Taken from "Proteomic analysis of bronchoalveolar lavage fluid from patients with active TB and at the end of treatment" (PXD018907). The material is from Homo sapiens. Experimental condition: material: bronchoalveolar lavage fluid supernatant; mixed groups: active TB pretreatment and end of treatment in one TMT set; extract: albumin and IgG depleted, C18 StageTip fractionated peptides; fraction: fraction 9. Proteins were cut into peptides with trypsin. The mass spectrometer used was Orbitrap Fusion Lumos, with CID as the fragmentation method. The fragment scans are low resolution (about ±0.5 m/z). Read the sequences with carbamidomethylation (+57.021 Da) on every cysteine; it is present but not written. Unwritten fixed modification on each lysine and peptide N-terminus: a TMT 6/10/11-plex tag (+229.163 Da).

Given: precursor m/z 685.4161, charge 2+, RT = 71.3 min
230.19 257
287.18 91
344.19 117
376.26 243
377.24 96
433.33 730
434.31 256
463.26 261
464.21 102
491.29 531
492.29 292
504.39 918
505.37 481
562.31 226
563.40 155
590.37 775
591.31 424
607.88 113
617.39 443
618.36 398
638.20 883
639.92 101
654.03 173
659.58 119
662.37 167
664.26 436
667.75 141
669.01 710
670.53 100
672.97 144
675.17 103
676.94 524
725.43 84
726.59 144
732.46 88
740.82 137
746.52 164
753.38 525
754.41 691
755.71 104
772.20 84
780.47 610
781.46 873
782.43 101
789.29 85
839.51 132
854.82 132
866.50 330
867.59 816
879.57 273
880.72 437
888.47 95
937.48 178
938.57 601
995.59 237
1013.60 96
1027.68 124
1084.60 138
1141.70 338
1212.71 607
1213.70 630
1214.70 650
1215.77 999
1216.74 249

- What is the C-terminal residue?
  K (lysine).

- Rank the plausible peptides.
  GGFVYIAGK
How sure: 99%

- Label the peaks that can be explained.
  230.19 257 unknown
287.18 91 b1+
344.19 117 b2+
376.26 243 y1+
377.24 96 unknown
433.33 730 y2+
434.31 256 y2+ 13C
463.26 261 a3+
464.21 102 unknown
491.29 531 b3+
492.29 292 unknown
504.39 918 y3+
505.37 481 unknown
562.31 226 a4+
563.40 155 unknown
590.37 775 b4+
591.31 424 unknown
607.88 113 unknown
617.39 443 y4+
618.36 398 unknown
638.20 883 unknown
639.92 101 unknown
654.03 173 unknown
659.58 119 unknown
662.37 167 unknown
664.26 436 unknown
667.75 141 unknown
669.01 710 unknown
670.53 100 unknown
672.97 144 unknown
675.17 103 unknown
676.94 524 unknown
725.43 84 a5+
726.59 144 unknown
732.46 88 unknown
740.82 137 unknown
746.52 164 unknown
753.38 525 b5+
754.41 691 unknown
755.71 104 unknown
772.20 84 unknown
780.47 610 y5+
781.46 873 unknown
782.43 101 unknown
789.29 85 unknown
839.51 132 unknown
854.82 132 unknown
866.50 330 b6+
867.59 816 unknown
879.57 273 y6+
880.72 437 unknown
888.47 95 unknown
937.48 178 b7+
938.57 601 unknown
995.59 237 unknown
1013.60 96 unknown
1027.68 124 unknown
1084.60 138 unknown
1141.70 338 unknown
1212.71 607 unknown
1213.70 630 unknown
1214.70 650 unknown
1215.77 999 unknown
1216.74 249 unknown

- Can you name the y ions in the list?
  y1, y2, y3, y4, y5 and y6.